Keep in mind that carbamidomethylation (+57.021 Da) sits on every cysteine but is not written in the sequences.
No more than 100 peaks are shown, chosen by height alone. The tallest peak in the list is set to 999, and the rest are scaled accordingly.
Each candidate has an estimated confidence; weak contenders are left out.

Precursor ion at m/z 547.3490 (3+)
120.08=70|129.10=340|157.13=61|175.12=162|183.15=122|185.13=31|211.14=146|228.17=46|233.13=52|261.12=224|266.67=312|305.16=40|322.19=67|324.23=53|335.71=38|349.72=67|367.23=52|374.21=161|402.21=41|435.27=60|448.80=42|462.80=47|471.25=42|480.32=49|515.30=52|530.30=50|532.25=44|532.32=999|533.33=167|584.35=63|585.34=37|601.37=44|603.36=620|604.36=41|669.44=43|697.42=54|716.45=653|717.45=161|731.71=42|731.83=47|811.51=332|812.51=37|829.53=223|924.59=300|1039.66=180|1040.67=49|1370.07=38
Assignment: VKPYLPLIIAPLFR
Probability: 0.98
PTMs: none
Chemical formula: C83H134N18O16
Error: +1.6 ppm
Backbone bonds with an ion: 10 of 13
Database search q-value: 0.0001
From protein: Small subunit processome component 20 homolog (Utp20, Q5XG71)
Protein's organism: Mus musculus
Observed mass: 1639.025 Da
Labelled peaks: 120.08 (immonium F); 157.13 (int IA-CO); 175.12 (y1); 185.13 (int IA); 211.14 (b2-NH3); 228.17 (b2); 233.13 (int PY-CO); 261.12 (int PY); 266.67 (y4²⁺); 305.16 (y2-NH3); 322.19 (y2); 324.23 (int LPL); 349.72 (b6²⁺); 374.21 (int PYL); 435.27 (y3); 462.80 (b8²⁺); 471.25 (b4-NH3); 515.30 (y4-NH3); 532.32 (y4); 533.33 (y4 M+1); 584.35 (b5-NH3); 601.37 (b5); 603.36 (y5); 604.36 (y5 M+1); 697.42 (int PYLPLI); 716.45 (y6); 717.45 (y6 M+1); 811.51 (b7); 812.51 (b7 M+1); 829.53 (y7); 924.59 (b8); 1039.66 (y9); 1040.67 (y9 M+1)

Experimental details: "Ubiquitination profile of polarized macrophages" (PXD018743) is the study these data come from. The material is from Mus musculus. The enzyme used for digestion was trypsin. Fragmentation was carried out by HCD, with Q Exactive as the instrument.